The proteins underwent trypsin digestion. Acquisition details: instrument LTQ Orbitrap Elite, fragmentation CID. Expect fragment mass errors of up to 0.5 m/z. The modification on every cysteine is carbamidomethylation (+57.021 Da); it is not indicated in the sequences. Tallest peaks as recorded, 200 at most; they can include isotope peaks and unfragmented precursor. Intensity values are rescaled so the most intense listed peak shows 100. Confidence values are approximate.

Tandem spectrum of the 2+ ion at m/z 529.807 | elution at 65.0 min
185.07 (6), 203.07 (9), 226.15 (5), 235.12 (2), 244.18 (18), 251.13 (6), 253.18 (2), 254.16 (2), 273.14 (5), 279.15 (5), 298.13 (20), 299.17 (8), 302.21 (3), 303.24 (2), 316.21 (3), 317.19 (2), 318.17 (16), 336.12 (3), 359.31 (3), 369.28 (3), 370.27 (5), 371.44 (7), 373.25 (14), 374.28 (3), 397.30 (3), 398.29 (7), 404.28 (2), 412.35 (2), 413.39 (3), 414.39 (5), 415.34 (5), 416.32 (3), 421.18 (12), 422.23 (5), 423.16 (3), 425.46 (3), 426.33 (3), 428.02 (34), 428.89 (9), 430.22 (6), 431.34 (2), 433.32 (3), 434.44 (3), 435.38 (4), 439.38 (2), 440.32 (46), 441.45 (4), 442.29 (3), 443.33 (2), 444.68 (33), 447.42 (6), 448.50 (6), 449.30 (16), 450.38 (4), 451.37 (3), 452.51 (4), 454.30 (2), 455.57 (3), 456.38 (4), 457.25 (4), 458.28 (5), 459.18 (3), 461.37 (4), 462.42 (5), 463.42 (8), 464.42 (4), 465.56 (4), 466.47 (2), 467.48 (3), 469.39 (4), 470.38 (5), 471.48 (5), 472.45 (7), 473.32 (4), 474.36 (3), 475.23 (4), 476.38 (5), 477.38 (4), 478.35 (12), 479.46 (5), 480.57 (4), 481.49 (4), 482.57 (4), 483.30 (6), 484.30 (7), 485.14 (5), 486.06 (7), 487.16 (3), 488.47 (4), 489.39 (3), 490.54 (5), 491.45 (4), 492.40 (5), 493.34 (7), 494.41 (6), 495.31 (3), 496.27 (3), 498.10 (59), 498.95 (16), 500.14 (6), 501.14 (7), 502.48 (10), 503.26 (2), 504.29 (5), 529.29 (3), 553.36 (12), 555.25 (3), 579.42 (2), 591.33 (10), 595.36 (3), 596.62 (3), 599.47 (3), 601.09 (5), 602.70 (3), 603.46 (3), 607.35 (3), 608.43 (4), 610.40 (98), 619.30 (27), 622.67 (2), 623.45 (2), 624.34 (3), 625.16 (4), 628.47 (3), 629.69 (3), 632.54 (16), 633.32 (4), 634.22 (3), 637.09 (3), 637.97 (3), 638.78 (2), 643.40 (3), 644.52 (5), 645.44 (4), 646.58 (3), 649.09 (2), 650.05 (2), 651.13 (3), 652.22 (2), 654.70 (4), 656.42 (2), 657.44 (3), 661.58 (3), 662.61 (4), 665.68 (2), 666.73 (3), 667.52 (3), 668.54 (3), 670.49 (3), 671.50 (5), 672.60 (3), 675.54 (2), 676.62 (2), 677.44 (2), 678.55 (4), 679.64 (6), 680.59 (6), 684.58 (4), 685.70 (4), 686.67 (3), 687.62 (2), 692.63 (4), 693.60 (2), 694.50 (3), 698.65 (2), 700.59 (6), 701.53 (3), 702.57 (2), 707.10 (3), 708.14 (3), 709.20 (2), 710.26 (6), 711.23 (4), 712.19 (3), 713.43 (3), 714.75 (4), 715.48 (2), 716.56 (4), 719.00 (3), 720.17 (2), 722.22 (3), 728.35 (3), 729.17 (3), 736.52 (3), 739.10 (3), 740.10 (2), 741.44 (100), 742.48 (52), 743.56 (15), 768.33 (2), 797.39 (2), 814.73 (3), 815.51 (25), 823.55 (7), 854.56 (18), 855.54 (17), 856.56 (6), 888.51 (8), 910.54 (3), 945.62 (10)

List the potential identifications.
LGFMGIPVPK - 99%

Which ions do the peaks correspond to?
244.18	y2+
440.32	y4+
553.36	y5+
610.40	y6+
741.44	y7+
888.51	y8+
444.68	y8++
945.62	y9+
318.17	b3+
449.30	b4+
619.30	b6+
815.51	b8+
421.18	a4+
591.33	a6+
441.45	y4+ isotope
450.38	b4+ isotope
742.48	y7+ isotope

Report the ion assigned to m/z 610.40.
For m/z 610.40, the assignment is y6+: the last 6 residues (GIPVPK), charge 1+.

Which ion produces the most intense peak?
m/z 741.44 = y7+; the last 7 residues (MGIPVPK), charge 1+.

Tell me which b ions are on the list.
b3, b4, b6 and b8.